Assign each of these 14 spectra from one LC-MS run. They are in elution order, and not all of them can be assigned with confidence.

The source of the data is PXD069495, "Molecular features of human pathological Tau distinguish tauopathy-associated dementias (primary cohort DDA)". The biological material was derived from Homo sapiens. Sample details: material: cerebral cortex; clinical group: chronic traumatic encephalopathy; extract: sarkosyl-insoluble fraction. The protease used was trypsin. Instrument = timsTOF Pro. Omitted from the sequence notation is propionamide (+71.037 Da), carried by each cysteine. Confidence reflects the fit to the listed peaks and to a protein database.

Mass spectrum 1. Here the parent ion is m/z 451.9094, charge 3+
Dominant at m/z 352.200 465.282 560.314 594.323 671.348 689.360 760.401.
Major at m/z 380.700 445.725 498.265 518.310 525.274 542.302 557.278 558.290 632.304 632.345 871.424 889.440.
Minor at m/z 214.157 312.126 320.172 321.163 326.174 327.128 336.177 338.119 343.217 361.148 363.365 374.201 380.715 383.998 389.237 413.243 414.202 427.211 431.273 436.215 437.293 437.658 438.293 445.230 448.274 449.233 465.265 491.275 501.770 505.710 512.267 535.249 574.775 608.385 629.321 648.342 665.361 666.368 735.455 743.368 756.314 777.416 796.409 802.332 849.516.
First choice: not identified

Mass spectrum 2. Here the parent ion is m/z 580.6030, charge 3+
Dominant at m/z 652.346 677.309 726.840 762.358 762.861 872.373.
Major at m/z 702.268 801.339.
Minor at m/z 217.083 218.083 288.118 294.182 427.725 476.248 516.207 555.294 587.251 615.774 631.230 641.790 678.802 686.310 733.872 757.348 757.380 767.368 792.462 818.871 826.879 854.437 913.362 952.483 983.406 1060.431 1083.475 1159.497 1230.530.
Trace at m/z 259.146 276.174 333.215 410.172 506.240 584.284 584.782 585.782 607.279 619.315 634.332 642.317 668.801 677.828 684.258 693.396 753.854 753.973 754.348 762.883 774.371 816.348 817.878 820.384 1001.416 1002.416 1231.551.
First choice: SEAVADREDDPNFFK
ID confidence: 99%
PTMs: none | Bond coverage: 10 of 14 | Taxon: Homo sapiens
Ions assigned: 217.083 b2, 288.118 b3, 294.182 y2, 506.240 int. PNFF, 516.207 int. DRED, 555.294 y4, 584.284 y9^2, 584.782 y9^2 isotope, 641.790 y10^2, 652.346 y5, 668.801 y11-NH3^2, 677.309 y11^2, 726.840 y12^2, 753.854 y13-NH3^2, 762.358 y13^2, 762.861 y13^2 isotope, 767.368 y6, 817.878 y14-H2O^2, 826.879 y14^2

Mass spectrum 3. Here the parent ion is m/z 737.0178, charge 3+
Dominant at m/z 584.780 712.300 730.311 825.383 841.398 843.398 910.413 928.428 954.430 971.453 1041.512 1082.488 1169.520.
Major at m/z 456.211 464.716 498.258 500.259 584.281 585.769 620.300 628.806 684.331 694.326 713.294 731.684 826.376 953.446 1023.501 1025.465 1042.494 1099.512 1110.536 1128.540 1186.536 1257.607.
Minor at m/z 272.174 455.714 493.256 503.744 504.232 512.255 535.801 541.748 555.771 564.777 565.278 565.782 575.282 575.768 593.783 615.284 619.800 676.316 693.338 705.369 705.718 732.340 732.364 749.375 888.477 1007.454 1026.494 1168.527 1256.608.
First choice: NLHQSNFS(-18.01)LSGAQIDDNNPR
ID confidence: 50%
Also possible: NLHQSNFSLS(-18.01)GAQIDDNNPR, 30%
Ions assigned (best match): 272.174 y2, 455.714 b8^2, 493.256 b4, 500.259 y4, 503.744 b9-NH3^2, 512.255 b9^2, 541.748 y10-NH3^2, 555.771 b10^2, 575.282 b11-H2O^2, 575.768 b11-NH3^2, 584.281 b11^2, 593.783 y11^2, 615.284 y5, 619.800 b12^2, 676.316 b6-H2O, 694.326 b6, 712.300 y6-H2O, 713.294 y6-NH3, 730.311 y6, 825.383 y7-H2O, 826.376 y7-NH3, 841.398 b7, 843.398 y7, 910.413 b8, 953.446 y8-H2O, 954.430 y8-NH3, 971.453 y8, 1023.501 b9, 1025.465 y9-NH3, 1042.494 y9, 1082.488 y10-NH3, 1099.512 y10, 1110.536 b10, 1168.527 y11-H2O, 1169.520 y11-NH3, 1186.536 y11

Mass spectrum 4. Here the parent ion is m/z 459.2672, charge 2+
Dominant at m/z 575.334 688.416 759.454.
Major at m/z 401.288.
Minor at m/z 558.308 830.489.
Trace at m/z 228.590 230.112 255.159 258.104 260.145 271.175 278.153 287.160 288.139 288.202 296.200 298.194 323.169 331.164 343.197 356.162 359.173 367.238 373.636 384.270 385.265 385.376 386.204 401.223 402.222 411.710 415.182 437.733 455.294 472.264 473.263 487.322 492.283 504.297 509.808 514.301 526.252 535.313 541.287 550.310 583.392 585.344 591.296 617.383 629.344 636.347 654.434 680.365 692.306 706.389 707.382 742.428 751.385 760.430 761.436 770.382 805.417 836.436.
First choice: SAALCLLR
ID confidence: 99%
PTMs: only the fixed ones | Bond coverage: 6 of 7
Ions assigned: 230.112 b3, 271.175 y2-NH3, 288.139 int. LC, 288.202 y2, 343.197 b4, 359.173 int. ALC, 401.223 int. LCL, 401.288 y3, 514.301 int. LCLL, 558.308 y4-NH3, 575.334 y4, 688.416 y5, 742.428 y6-NH3, 759.454 y6, 830.489 y7

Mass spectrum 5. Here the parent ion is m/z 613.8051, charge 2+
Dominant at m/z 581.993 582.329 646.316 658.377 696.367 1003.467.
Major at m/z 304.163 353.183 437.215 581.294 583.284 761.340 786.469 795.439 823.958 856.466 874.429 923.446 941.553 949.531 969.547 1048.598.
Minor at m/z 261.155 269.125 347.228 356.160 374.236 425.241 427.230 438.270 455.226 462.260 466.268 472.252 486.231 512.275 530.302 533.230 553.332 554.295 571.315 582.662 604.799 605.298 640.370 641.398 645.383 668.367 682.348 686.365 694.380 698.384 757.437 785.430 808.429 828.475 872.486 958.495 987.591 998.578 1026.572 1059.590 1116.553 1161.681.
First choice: no confident match

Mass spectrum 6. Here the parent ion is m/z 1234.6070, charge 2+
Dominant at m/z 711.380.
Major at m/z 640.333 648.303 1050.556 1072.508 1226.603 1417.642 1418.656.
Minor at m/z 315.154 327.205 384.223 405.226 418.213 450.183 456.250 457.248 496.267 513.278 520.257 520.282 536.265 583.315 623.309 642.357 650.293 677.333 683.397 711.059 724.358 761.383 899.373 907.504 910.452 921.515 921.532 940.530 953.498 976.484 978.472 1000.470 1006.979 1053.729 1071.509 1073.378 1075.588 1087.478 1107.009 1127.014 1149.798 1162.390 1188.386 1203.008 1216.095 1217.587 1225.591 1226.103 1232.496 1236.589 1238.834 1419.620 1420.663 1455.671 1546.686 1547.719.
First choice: LAAAQGQAPLEPTQDGSAIETCPK at M+1
ID confidence: 45%
Also possible: LAAAQGQAPLEPTQ(+0.98)DGSAIETCPK, 40%
Taxon: Homo sapiens
Ions assigned (best match): 327.205 b4, 418.213 y3, 623.309 b7-NH3, 640.333 b7, 648.303 y5, 711.380 b8, 761.383 y6, 921.515 b10, 976.484 y9, 978.472 y18^2, 1006.979 y19^2, 1050.556 b11, 1225.591 p-NH3^2, 1226.103 p-NH3^2 isotope, 1417.642 y13, 1418.656 y13 isotope, 1546.686 y14

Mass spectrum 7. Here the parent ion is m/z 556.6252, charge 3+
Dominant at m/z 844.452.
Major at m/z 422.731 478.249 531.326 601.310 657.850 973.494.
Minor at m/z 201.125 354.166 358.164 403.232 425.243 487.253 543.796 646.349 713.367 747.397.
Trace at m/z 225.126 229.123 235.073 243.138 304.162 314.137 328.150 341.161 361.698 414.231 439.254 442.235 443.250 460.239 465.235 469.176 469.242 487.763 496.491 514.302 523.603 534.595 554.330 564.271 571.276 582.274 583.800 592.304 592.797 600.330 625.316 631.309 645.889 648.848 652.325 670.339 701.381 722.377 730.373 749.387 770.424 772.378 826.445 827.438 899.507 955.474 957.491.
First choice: not identified

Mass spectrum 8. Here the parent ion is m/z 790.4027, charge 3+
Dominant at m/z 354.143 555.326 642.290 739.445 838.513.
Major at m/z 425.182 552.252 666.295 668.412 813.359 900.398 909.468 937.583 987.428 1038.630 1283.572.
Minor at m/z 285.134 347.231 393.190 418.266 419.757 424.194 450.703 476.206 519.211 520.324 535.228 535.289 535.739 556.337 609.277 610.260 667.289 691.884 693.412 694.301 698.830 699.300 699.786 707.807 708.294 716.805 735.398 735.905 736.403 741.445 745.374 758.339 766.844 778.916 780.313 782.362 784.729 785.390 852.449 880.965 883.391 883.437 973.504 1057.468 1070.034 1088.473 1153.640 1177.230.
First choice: no peptide assigned

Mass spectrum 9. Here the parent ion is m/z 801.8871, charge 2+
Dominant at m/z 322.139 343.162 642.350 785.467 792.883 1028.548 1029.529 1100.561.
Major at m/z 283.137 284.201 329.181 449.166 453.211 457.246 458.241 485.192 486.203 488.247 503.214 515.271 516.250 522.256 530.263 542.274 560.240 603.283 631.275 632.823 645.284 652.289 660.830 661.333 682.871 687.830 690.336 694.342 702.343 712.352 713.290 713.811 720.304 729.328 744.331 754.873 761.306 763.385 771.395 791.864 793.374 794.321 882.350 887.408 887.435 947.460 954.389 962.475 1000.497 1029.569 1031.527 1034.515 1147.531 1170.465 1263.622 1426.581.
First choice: LDNLM(+15.99)LELDGT(-18.01)ENK
ID confidence: 55%
Also possible: LDNLM(+15.99)LELDGTE(-18.01)NK, 30%
Taxon: Homo sapiens
Ions assigned (best match): 343.162 b3, 530.263 y5, 603.283 b5, 645.284 y6, 687.830 y12^2, 792.883 p-H2O^2, 793.374 p-NH3^2, 887.408 y8, 1000.497 y9, 1147.531 y10

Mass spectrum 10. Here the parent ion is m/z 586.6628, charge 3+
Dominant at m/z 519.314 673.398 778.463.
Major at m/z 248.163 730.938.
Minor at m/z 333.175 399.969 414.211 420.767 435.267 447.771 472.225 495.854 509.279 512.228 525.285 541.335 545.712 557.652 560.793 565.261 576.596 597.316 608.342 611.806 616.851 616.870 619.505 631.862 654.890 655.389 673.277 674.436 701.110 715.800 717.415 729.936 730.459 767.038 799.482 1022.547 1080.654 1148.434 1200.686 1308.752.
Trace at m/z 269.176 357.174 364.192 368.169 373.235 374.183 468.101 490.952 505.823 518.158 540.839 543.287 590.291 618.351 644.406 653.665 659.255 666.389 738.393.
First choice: SDPILYRPVAVALDTK
ID confidence: 90%
PTMs: none | Bond coverage: 7 of 15 | Taxon: Homo sapiens
Ions assigned: 248.163 y2, 519.314 y14^3, 557.652 y15^3, 608.342 y11-NH3^2, 616.851 y11^2, 673.398 y12^2, 717.415 y7, 729.936 y13^2, 778.463 y14^2

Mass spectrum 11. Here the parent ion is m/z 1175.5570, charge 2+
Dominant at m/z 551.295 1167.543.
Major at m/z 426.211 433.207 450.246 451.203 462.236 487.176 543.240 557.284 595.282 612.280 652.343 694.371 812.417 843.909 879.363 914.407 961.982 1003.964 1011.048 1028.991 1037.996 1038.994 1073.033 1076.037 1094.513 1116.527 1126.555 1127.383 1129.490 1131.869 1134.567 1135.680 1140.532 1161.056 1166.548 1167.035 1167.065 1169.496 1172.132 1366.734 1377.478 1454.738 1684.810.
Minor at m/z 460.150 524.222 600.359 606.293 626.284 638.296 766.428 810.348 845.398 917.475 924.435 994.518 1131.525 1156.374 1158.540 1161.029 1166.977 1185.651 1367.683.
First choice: LYCSQSGSSPFQQTLTTFQR
ID confidence: 90%
PTMs: only the fixed ones | Bond coverage: 6 of 19 | Taxon: Homo sapiens
Ions assigned: 450.246 y3, 451.203 b3, 551.295 y4, 652.343 y5, 810.348 b7, 879.363 b8-H2O, 1028.991 y18-NH3^2, 1166.548 p-H2O^2, 1167.035 p-NH3^2, 1366.734 y11

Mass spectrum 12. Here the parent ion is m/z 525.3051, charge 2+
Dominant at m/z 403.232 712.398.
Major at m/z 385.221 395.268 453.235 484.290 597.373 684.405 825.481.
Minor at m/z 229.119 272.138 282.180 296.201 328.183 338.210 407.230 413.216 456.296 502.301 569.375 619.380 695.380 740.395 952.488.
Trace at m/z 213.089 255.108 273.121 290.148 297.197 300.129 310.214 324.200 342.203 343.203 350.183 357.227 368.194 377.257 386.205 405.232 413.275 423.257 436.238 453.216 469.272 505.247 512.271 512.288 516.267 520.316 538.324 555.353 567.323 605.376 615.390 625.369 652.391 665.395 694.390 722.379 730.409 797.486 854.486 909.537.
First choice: LE(-18.01)LSLIHSR
ID confidence: 85%
PTMs: dehydration on E2 | Bond coverage: 4 of 8 | Taxon: Homo sapiens
Ions assigned: 310.214 a3, 338.210 b3, 407.230 b4-H2O, 512.288 y4, 520.316 b5-H2O, 538.324 b5, 625.369 y5, 694.390 y6-H2O, 695.380 y6-NH3, 712.398 y6, 825.481 y7

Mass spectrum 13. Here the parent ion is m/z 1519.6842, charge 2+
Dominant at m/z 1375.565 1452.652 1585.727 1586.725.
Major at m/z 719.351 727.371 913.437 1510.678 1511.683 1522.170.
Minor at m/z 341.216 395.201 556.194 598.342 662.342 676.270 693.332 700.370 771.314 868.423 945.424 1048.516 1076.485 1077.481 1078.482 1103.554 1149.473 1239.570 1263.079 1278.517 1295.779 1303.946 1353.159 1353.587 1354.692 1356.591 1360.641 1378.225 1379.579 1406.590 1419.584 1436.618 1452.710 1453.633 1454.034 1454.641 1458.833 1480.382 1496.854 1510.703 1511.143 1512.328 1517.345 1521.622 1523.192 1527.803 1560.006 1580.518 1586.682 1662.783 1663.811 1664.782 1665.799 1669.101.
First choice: LLNQEEGEYYN(+0.98)VPIPEGDEEGNMELR
ID confidence: 50%
Also possible: LLNQEEGEYYNVPIPEGDEEGNMELR at M+1, 25%
Ions assigned (best match): 341.216 b3, 662.342 y5, 719.351 y6, 727.371 b6, 913.437 b8, 1076.485 b9, 1077.481 b9 isotope, 1078.482 b9 2nd isotope, 1149.473 y10, 1239.570 b10, 1278.517 y11, 1375.565 y12, 1406.590 y24^2, 1436.618 b12-NH3, 1453.633 b12, 1454.641 y25-NH3^2, 1510.678 p-H2O^2, 1511.143 p-NH3^2, 1585.727 y14, 1586.725 y14 isotope, 1663.811 b14

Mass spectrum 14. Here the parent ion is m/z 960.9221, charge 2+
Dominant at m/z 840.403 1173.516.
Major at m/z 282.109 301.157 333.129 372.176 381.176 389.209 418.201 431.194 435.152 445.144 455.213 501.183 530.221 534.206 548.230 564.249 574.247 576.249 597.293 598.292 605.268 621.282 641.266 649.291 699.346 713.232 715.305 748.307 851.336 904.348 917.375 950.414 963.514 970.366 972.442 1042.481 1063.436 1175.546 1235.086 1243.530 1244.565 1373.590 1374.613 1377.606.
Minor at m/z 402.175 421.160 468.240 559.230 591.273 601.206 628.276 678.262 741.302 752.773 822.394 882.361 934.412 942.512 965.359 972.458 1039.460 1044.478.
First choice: STDLMEAMAMGSVEASYK
ID confidence: 90%
PTMs: none | Bond coverage: 8 of 17 | Taxon: Homo sapiens
Ions assigned: 468.240 y4, 530.221 b5-H2O, 548.230 b5, 597.293 y5, 748.307 b7, 822.394 y8-H2O, 840.403 y8, 950.414 b9, 1042.481 y10, 1063.436 b10-H2O, 1173.516 y11, 1244.565 y12, 1373.590 y13